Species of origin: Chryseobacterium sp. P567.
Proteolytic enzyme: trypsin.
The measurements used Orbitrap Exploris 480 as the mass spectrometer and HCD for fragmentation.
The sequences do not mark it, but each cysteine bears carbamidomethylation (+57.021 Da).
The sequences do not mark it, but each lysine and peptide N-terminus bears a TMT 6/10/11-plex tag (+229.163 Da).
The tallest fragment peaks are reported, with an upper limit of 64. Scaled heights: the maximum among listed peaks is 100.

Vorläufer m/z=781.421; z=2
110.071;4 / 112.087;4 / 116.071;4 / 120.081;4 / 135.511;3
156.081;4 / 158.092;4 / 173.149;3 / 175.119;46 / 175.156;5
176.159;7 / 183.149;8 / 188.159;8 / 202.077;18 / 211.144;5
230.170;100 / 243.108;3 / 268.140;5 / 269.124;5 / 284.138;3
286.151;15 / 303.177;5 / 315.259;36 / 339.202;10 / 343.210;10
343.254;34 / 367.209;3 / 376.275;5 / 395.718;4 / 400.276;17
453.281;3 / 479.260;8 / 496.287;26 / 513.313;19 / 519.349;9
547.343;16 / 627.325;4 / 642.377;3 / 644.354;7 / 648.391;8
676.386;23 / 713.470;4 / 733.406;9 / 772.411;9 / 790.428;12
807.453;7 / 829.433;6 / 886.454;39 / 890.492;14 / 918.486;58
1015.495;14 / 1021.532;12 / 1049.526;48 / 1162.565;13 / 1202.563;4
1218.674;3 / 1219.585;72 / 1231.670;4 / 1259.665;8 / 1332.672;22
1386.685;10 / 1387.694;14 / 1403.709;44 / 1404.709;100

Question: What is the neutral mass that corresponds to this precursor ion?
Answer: 1560.827 Da, obtained as 2 × (m/z − 1.00728).

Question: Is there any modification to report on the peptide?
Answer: No modification to report.

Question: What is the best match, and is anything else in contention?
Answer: IGFEGGQMPLQR
How sure: very strong

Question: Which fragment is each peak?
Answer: 175.119 [y1+] | 303.177 [y2+] | 513.313 [y4+] | 644.354 [y5+] | 772.411 [y6+] | 829.433 [y7+] | 886.454 [y8+] | 1015.495 [y9+] | 1162.565 [y10+] | 1219.585 [y11+] | 343.254 [b1+] | 400.276 [b2+] | 547.343 [b3+] | 676.386 [b4+] | 733.406 [b5+] | 790.428 [b6+] | 918.486 [b7+] | 1049.526 [b8+] | 1259.665 [b10+] | 158.092 [y1-NH3+] | 286.151 [y2-NH3+] | 496.287 [y4-NH3+] | 627.325 [y5-NH3+] | 1202.563 [y11-NH3+] | 315.259 [a1+] | 519.349 [a3+] | 648.391 [a4+] | 890.492 [a7+] | 1021.532 [a8+] | 1231.670 [a10+] | 183.149 [internal-PL-CO] | 211.144 [internal-PL] | 243.108 [internal-GGQ] | 339.202 [internal-PLQ] | 112.087 [immonium R-NH3] | 120.081 [immonium F] | 230.170 [tag ion]

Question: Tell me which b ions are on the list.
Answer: b1, b2, b3, b4, b5, b6, b7, b8 and b10.

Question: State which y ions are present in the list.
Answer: y1, y2, y4, y5, y6, y7, y8, y9, y10 and y11.